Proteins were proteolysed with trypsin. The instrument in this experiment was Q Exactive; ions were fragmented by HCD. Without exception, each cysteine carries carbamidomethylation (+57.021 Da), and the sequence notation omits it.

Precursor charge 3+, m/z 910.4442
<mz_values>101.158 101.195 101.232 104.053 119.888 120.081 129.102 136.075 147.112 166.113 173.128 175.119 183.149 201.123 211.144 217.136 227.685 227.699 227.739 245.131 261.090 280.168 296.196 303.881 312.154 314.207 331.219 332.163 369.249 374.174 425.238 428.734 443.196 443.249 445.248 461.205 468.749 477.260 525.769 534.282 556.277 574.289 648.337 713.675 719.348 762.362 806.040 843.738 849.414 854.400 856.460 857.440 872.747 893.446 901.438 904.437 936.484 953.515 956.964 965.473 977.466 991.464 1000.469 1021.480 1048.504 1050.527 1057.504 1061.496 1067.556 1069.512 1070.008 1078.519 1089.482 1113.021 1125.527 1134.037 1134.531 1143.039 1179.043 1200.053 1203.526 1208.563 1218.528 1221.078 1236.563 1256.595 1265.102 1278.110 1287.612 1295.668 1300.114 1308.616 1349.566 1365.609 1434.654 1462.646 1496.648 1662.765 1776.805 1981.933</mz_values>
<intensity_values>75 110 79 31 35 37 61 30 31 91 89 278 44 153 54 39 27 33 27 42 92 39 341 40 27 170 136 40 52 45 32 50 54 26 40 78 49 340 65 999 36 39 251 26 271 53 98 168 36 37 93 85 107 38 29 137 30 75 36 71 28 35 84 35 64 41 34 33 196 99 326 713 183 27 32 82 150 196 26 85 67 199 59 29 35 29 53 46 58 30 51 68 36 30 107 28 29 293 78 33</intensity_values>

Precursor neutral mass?
2728.311 Da [(m/z − 1.00728) × 3].

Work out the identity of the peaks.
immonium M = 104.053, immonium F = 120.081, y2(2+) = 166.113, a2 = 173.128, y1 = 175.119, b2 = 201.123, internal-LM-CO = 217.136, internal-LM = 245.131, internal-ME = 261.090, y4(2+) = 280.168, b3-H2O = 296.196, b3 = 314.207, y2 = 331.219, internal-SLM = 332.163, internal-LME = 374.174, y7(2+) = 428.734, b4 = 445.248, internal-SLME = 461.205, y8-NH3(2+) = 468.749, y8(2+) = 477.260, y9-NH3(2+) = 525.769, y9(2+) = 534.282, b5-H2O = 556.277, b5 = 574.289, y11(2+) = 648.337, y20(3+) = 806.040, y21(3+) = 843.738, y7 = 856.460, y14(2+) = 857.440, y22(3+) = 872.747, precursor-H2O(3+) = 904.437, y8-NH3 = 936.484, y8 = 953.515, y16-NH3(2+) = 956.964, y16(2+) = 965.473, b18(2+) = 1021.480, y9-NH3 = 1050.527, y9 = 1067.556, y18-H2O(2+) = 1069.512, y18-NH3(2+) = 1070.008, y18(2+) = 1078.519, y19-H2O(2+) = 1134.037, y19-NH3(2+) = 1134.531, y19(2+) = 1143.039, b21(2+) = 1200.053, y20(2+) = 1208.563, y21-NH3(2+) = 1256.595, y21(2+) = 1265.102, b22(2+) = 1278.110, y11 = 1295.668, y22-NH3(2+) = 1300.114, y22(2+) = 1308.616, b12 = 1434.654, b14 = 1662.765, b15 = 1776.805

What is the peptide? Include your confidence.
LSLMEPESEFRDIDNPPAEVERR (99%)